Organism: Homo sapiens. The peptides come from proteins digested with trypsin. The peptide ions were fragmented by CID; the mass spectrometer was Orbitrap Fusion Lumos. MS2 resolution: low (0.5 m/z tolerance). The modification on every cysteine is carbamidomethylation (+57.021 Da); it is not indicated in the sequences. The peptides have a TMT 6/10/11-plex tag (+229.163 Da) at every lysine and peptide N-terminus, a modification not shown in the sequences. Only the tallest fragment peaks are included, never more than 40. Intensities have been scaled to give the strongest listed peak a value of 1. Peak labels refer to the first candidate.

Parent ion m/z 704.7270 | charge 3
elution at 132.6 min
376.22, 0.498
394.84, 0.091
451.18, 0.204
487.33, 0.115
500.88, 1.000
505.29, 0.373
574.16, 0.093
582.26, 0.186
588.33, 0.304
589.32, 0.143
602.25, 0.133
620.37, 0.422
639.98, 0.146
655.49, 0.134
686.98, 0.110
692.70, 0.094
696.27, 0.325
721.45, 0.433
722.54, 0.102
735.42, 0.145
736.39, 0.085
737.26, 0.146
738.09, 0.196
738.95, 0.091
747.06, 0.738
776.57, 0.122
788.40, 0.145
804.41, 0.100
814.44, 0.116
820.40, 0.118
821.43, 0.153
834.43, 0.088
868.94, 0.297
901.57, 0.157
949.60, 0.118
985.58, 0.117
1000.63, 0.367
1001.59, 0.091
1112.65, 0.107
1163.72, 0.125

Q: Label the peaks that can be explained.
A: y(1) +K at 376.22, y(3) +DE at 620.37, y(4) +T at 721.45, y(5) +I at 834.43, y(6) +D at 949.60, y(7) +Y at 1112.65, b(6) at 788.40, b(7) +L at 901.57, b(7)++ at 451.18, b(8) +V at 1000.63, b(8)++ at 500.88, b(9) +Y at 1163.72, b(9)++ at 582.26, b(10)++ +D at 639.98, b(11)++ +I at 696.27, b(12)++ +T at 747.06, b(14)++ +DE at 868.94, b(12)-H2O++ at 738.09, y(2)-H2O or b(3)-H2O at 487.33, b(3) or y(2) at 505.29, b(13)++ or y(12)++ at 804.41, y(4) isotope at 722.54, b(8) isotope at 1001.59

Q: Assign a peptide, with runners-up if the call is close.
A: GAM[Oxidation]GIILVYDITDEK (prob. 0.99)

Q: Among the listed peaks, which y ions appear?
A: y1, y3, y4, y5, y6 and y7.

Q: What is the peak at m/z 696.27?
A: mz=696.27; ion=b(11)++; description=the first 11 residues (GAMGIILVYDI), charge 2+

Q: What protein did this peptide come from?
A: Ras-related protein Rab-13 (RAB13, P51153), residues 80 to 94.

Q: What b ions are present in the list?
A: b6, b7, b8, b9, b10, b11, b12 and b14.